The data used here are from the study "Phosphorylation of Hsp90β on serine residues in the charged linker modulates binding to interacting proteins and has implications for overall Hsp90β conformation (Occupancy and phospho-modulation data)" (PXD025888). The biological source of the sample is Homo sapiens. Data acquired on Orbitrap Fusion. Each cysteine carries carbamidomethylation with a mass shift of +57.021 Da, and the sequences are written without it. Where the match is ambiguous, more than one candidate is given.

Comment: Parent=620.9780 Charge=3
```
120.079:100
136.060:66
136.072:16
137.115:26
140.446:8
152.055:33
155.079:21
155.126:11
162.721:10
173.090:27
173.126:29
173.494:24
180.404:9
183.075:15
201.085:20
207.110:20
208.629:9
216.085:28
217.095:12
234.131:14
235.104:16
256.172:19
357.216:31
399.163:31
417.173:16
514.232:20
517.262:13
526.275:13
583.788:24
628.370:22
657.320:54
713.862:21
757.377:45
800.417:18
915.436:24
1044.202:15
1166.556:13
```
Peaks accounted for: 155.126 = y1 +K[Label:13C(6)15N(2)], 256.172 = y2 +T, 357.216 = y3 +T, 628.370 = y6 +GTI, 800.417 = y8 +GD, 915.436 = y9 +D, 526.275 = y10 2+ +K[Label:13C(6)15N(2)], 1166.556 = y11 +D, 583.788 = y11 2+, 657.320 = y12 2+ +F, 713.862 = y13 2+ +L, 757.377 = y14 2+ +S, 201.085 = b2 +EA, 137.115 = y1-H2O, 183.075 = b2-H2O, 417.173 = b4-H2O, 173.090 = a2, 207.110 = int(FS-CO), 217.095 = int(FS-H2O), 235.104 = int(FS), 514.232 = int(FDK[Label:13C(6)15N(2)]D)
Hits:
#1 EAFSLFDK[Label:13C(6)15N(2)]DGDGTITTK[Label:13C(6)15N(2)] - 99%
PTMs: a heavy SILAC label on K8 and a heavy SILAC label on K17 | Formula: C69[13C]12H125N15[15N]4O30 | Calculated monoisotopic mass: 1859.9124 Da | Bond coverage: 12 of 16 | Observed mass: 1859.912 Da